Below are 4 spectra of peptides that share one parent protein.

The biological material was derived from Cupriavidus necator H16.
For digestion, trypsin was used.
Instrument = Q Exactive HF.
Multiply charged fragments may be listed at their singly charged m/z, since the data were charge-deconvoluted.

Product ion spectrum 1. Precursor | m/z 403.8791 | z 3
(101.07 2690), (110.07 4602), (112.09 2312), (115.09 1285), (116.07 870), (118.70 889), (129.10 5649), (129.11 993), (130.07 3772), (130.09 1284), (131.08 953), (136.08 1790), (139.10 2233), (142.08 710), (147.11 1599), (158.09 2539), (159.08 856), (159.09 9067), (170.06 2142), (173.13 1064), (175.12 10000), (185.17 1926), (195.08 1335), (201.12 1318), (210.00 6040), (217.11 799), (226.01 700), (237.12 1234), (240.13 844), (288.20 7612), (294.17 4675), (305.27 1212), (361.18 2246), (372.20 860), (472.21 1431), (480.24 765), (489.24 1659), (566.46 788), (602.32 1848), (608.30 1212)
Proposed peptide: RHWQLQADR (confidence 99%)
Interpreted peaks:
ion	m/z
y1	175.12
immonium W	159.09
b2	294.17
immonium H	110.07
immonium Q	101.07
y1-NH3	158.09
immonium R-NH3	112.09
y3	361.18
y5	602.32
y4	489.24
y4-NH3	472.21
b4	608.30
a1	129.11
b3	480.24

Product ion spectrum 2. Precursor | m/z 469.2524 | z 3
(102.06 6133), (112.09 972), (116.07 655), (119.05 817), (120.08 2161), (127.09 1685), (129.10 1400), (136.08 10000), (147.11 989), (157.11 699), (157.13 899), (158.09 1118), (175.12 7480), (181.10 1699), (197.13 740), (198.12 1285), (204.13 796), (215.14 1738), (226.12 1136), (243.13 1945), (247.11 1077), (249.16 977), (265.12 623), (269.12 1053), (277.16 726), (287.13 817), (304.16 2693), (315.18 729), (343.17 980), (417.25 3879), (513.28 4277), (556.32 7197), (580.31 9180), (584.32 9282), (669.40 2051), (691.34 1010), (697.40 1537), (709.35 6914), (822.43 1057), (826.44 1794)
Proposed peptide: RGEIGALEYLER (confidence 99%)
Interpreted peaks:
ion	m/z
immonium Y	136.08
b6	584.32
y4	580.31
y1	175.12
a6	556.32
y5	709.35
immonium E	102.06
b5	513.28
y3	417.25
y2	304.16
a7	669.40
int(EI)	243.13
b8	826.44
int(EI-CO)	215.14
b7	697.40
y1-NH3	158.09
y6	822.43
y5-H2O	691.34
b3	343.17
int(YL-CO)	249.16
immonium R-NH3	112.09
y2-NH3	287.13
a3	315.18
int(YL)	277.16
y1-H2O	157.11

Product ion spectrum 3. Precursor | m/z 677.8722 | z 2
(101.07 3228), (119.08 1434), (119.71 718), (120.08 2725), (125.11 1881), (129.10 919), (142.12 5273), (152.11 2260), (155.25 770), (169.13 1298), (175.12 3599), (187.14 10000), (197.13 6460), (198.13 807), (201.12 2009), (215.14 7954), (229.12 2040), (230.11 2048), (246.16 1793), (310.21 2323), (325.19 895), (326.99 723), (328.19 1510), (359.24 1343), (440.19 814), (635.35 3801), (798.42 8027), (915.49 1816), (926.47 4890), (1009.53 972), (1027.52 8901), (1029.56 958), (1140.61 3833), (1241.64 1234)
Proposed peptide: LTLTQYFELAR (confidence 99%)
Interpreted peaks:
ion	m/z
a2	187.14
y8	1027.52
y6	798.42
b2	215.14
b2-H2O	197.13
y7	926.47
y9	1140.61
y5	635.35
y1	175.12
immonium Q	101.07
immonium F	120.08
b3-H2O	310.21
int(TQ)	230.11
y2	246.16
y3	359.24
y10	1241.64
b2-H2O isotope	198.13

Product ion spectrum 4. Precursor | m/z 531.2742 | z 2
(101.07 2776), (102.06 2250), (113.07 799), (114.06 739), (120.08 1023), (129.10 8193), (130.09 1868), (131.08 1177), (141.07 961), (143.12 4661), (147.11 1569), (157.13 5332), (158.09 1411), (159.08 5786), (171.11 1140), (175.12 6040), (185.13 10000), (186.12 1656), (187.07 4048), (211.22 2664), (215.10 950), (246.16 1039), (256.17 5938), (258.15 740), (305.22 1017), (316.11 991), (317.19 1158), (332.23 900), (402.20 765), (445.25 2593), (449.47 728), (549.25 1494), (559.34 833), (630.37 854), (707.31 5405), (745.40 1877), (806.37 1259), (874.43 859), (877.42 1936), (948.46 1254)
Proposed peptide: LAAVSAGMADR (confidence 99%)
Interpreted peaks:
ion	m/z
b2	185.13
y1	175.12
b3	256.17
int(SA)	159.08
y7	707.31
a2	157.13
int(AV-CO)	143.12
int(AD)	187.07
y9	877.42
y5	549.25
y1-NH3	158.09
y8	806.37
y10	948.46
int(SA-CO)	131.08
int(AV)	171.11
int(SA-H2O)	141.07
int(AVS)	258.15

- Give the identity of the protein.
  5-methyltetrahydropteroyltriglutamate--homocysteine methyltransferase (metE, Q0K0V6).

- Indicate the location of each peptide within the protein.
  RHWQLQADR (45-53), LTLTQYFELAR (90-100), LAAVSAGMADR (397-407), RGEIGALEYLER (450-461).

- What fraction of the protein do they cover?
  They cover 5% of the protein, 43 of its 792 residues.